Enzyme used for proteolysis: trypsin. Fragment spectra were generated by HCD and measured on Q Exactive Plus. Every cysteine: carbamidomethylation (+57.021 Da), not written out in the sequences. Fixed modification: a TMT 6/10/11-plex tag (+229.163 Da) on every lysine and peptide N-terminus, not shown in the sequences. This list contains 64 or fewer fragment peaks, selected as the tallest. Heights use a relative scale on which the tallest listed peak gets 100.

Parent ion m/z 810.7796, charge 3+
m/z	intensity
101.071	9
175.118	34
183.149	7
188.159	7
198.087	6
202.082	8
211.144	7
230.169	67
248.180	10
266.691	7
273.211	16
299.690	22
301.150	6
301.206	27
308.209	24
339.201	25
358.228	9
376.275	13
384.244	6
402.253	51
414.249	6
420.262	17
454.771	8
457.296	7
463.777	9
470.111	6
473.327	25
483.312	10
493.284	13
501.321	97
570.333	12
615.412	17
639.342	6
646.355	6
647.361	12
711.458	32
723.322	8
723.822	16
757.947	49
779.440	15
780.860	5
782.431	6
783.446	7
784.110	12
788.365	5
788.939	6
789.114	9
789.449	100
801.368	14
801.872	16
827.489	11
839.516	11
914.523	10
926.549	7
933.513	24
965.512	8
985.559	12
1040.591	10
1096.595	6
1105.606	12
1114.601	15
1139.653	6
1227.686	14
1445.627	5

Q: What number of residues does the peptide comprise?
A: 18 amino acid residues.

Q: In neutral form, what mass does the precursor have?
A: 2429.317 Da. Working: subtract the proton mass 1.00728 from the m/z, then multiply by 3.

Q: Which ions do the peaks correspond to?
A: precursor-CH4SO+++ at 789.449 | b3+ at 501.321 | tag ion at 230.169 | b2+ at 402.253 | y1+ at 175.118 | b5+ at 711.458 | b1+ at 301.206 | int(PLQ) at 339.201 | a3+ at 473.327 | y15-CH4SO++ at 933.513 | y3-CH4SO+ at 615.412 | a1+ at 273.211 | y8-CH4SO+ at 1114.601 | y9-CH4SO+ at 1227.686 | y7-CH4SO+ at 985.559 | b6+ at 839.516 | y5-CH4SO+ at 827.489 | b8+ at 1040.591 | y6-CH4SO+ at 914.523 | b3-H2O+ at 483.312 | immonium Q at 101.071 | y15++ at 965.512 | y2++ at 266.691 | b7+ at 926.549 | int(PLQSNV) at 639.342 | b9+ at 1139.653 | b2-H2O+ at 384.244 | int(SNV) at 301.150

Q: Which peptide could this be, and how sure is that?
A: ATVPLQSNVIEASPDM[+15.9949]KR
Confidence: firm

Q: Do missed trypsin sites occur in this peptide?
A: 1 missed, following K17.